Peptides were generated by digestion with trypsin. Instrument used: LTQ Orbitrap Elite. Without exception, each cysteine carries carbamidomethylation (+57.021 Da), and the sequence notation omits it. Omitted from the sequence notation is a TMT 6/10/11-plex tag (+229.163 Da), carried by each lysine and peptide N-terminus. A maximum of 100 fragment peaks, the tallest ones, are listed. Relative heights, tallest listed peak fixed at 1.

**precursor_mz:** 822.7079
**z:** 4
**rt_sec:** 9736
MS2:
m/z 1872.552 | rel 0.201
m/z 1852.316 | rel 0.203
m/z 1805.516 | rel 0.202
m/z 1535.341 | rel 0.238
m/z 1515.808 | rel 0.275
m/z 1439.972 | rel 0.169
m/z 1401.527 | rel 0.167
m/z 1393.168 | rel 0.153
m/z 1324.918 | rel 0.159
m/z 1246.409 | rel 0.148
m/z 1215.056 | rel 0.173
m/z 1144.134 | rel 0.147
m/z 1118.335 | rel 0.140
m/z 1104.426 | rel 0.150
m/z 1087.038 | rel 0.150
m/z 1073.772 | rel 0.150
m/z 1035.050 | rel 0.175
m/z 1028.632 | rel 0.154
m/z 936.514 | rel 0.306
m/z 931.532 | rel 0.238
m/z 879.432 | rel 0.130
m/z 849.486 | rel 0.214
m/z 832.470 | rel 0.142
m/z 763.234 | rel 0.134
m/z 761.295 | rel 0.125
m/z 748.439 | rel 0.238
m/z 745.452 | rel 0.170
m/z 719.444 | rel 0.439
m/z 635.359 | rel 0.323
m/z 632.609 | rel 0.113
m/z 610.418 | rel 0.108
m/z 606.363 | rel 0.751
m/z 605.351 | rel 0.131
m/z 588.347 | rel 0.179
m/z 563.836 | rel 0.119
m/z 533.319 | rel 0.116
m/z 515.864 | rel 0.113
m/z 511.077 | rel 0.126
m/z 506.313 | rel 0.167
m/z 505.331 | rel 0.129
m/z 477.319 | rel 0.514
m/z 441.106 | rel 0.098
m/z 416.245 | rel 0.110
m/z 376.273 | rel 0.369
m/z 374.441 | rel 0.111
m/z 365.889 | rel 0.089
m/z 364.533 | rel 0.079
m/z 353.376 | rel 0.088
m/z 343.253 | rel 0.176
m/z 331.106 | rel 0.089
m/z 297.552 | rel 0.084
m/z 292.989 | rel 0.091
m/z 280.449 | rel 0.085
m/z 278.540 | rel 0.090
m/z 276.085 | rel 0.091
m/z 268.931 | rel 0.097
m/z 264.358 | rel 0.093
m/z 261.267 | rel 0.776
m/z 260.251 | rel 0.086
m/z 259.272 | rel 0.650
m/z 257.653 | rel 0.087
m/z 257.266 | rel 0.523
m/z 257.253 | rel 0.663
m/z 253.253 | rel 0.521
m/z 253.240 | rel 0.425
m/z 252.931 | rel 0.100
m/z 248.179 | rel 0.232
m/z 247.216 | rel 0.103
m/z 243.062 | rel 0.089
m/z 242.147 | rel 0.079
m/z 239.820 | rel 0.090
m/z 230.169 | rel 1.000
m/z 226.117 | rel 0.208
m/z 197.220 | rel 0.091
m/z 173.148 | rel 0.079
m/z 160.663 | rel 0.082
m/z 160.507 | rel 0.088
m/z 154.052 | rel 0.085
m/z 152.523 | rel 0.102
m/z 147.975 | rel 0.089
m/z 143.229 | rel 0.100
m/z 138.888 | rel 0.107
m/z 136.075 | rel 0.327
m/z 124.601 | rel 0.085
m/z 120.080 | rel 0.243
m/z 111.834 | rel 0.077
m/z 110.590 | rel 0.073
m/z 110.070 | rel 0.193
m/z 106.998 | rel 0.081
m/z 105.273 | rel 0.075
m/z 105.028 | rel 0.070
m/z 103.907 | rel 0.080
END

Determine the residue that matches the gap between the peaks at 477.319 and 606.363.
Between the peaks lies a gap of 129.044, matching glutamate (E), for which the residue mass is 129.043.

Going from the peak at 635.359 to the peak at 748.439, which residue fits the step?
A gap of 113.080 fits leucine or isoleucine (L/I), residue mass 113.084.

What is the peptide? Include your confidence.
1. LYEITSPVKFPQVEGSTSFIETK [99%]

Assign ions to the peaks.
m/z 376.273: y1
m/z 477.319: y2
m/z 606.363: y3
m/z 719.444: y4
m/z 343.253: b1
m/z 506.313: b2
m/z 635.359: b3
m/z 748.439: b4
m/z 849.486: b5
m/z 936.514: b6
m/z 745.452: b9²⁺
m/z 931.532: b12²⁺
m/z 588.347: y3-H2O
m/z 120.080: immonium F
m/z 136.075: immonium Y
m/z 230.169: cleaved tag

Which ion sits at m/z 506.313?
m/z 506.313 is labelled b2, which refers to the first 2 residues (LY), charge 1+.

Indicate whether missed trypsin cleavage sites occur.
The enzyme failed to cut after K9, giving a count of 1.